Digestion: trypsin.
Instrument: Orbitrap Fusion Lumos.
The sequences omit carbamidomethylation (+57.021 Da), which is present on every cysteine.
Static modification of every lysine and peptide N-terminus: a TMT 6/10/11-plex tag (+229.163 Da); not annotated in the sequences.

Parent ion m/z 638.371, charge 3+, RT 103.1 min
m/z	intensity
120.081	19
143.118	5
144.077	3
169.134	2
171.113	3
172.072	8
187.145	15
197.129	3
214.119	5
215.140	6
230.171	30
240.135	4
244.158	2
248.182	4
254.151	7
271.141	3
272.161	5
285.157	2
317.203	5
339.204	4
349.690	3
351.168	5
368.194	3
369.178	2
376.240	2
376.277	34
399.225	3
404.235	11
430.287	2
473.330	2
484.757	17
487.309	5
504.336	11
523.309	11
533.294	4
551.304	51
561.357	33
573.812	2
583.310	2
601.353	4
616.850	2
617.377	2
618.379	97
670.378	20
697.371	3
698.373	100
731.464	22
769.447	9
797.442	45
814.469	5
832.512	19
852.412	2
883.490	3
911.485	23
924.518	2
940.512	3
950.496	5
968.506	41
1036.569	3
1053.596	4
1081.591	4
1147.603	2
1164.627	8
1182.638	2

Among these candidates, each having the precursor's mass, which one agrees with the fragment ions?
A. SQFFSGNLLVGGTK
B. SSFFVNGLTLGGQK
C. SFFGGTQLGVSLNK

SSFFVNGLTLGGQK, candidate B.

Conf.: 99%
Fragment annotation: 376.28: y1, 504.34: y2, 561.36: y3, 618.38: y4, 731.46: y5, 832.51: y6, 317.20: b1, 404.24: b2, 551.30: b3, 698.37: b4, 797.44: b5, 911.49: b6, 968.51: b7, 1081.59: b8, 1182.64: b9, 487.31: y2-NH3, 244.16: y2-NH3^2, 601.35: y4-NH3, 533.29: b3-H2O, 950.50: b7-H2O, 1164.63: b9-H2O, 376.24: a2, 523.31: a3, 670.38: a4, 769.45: a5, 883.49: a6, 940.51: a7, 1053.60: a8, 143.12: internal-GL-CO, 144.08: internal-NG-CO, 171.11: internal-GL, 172.07: internal-NG, 187.15: internal-LT-CO, 197.13: internal-LT-H2O, 214.12: internal-VN, 215.14: internal-LT, 254.15: internal-GLT-H2O, 271.14: internal-VNG, 272.16: internal-GLT, 285.16: internal-NGL, 120.08: F immonium, 230.17: tag ion